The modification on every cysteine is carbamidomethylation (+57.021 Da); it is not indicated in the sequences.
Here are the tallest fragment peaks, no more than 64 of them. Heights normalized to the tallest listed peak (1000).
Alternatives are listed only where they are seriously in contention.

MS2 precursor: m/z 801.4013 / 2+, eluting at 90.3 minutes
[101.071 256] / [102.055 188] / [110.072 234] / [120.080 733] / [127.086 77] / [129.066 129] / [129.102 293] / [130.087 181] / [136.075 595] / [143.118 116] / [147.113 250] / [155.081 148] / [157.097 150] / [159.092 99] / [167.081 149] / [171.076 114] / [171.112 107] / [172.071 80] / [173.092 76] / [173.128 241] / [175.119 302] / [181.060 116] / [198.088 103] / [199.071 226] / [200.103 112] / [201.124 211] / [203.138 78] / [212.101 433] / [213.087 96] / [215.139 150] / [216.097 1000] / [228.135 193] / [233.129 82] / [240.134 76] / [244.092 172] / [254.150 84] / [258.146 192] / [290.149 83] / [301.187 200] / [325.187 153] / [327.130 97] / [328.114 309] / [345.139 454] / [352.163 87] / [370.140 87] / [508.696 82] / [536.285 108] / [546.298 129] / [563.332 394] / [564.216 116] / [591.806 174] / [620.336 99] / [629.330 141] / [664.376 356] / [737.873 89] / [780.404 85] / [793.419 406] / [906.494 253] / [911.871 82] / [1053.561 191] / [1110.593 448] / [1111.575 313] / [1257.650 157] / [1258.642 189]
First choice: TNEFGFLETPYRK [99%]
Elemental formula: C74H108N18O22 | Theoretical neutral mass: 1600.7886 Da | Precursor error: -0.3 ppm | Explained intensity: 55% | Measured neutral mass: 1600.788 Da
Peaks accounted for: 147.113 = y1, 563.332 = y4, 664.376 = y5, 793.419 = y6, 906.494 = y7, 1053.561 = y8, 1110.593 = y9, 1257.650 = y10, 629.330 = y10++, 216.097 = b2, 345.139 = b3, 129.102 = y1-H2O, 130.087 = y1-NH3, 546.298 = y4-NH3, 620.336 = y10-H2O++, 198.088 = b2-H2O, 199.071 = b2-NH3, 327.130 = b3-H2O, 328.114 = b3-NH3, 244.092 = int. NE, 352.163 = int. FGF, 102.055 = imm. E, 120.080 = imm. F, 136.075 = imm. Y

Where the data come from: enzyme=trypsin. Instrument: Q Exactive, HCD.